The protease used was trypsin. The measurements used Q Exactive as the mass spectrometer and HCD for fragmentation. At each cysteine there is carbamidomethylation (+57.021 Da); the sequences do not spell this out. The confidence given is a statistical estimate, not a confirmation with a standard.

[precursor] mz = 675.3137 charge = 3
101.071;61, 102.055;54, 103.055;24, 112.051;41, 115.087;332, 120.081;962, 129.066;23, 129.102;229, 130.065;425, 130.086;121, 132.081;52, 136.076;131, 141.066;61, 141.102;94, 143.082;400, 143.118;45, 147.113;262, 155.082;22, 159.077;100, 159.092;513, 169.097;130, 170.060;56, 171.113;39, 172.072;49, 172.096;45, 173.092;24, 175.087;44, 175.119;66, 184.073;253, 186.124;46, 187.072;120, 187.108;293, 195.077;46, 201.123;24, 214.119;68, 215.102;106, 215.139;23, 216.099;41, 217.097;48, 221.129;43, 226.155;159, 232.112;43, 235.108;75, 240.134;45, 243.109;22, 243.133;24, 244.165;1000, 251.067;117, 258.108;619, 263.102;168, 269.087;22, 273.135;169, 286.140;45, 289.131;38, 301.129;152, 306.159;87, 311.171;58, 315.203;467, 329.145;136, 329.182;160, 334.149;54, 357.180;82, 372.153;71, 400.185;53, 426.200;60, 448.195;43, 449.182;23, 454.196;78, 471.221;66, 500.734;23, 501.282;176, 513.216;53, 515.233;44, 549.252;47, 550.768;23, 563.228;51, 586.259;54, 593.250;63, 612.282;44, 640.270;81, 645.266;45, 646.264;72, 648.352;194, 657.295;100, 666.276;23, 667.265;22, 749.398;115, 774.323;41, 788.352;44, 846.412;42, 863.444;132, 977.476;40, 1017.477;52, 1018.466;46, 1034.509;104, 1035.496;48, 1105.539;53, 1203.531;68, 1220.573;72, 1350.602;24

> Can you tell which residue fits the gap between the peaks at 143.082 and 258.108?
The step is 115.026; aspartate (D) has residue mass 115.027 and matches it.

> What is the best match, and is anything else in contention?
AADVNWFDAGNNTFWAPK - 0.99

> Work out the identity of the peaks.
y2 = 244.165, immonium F = 120.081, b3 = 258.108, immonium W = 159.092, y3 = 315.203, b2 = 143.082, a2 = 115.087, int. DV-CO = 187.108, y1 = 147.113, y1-H2O = 129.102, y5 = 648.352, y4 = 501.282, int. NW-CO = 273.135, int. FD = 263.102, a4 = 329.182, y2-H2O = 226.155, int. NW = 301.129, int. DVN = 329.145, y7 = 863.444, int. AP = 169.097, y1-NH3 = 130.086, int. AD = 187.072, y6 = 749.398, int. DV = 215.102, y9 = 1034.509, b6 = 657.295, int. AD-CO = 159.077, int. AP-CO = 141.102, b4 = 357.180, b6-NH3 = 640.270, b5-NH3 = 454.196, int. FD-CO = 235.108, y11 = 1220.573, int. VN = 214.119, y11-NH3 = 1203.531, b5 = 471.221, int. AG-CO = 101.071, int. ADVN = 400.185, y10 = 1105.539, y9-NH3 = 1017.477, int. NWFD = 563.228, int. GN = 172.072, int. VN-CO = 186.124, int. ADV = 286.140, int. NWF = 448.195, y7-NH3 = 846.412, int. NT = 216.099, y8 = 977.476, y12-NH3 = 1350.602, int. WFD = 449.182, int. AG = 129.066, int. AGN = 243.109

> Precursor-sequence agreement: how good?
The deviation from the calculated m/z of 675.3148 is -1.6 ppm.

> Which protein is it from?
Chlorophyll a-b binding protein, chloroplastic (D9Q98_005970, A0A9D4TWM0), residues 103 to 120.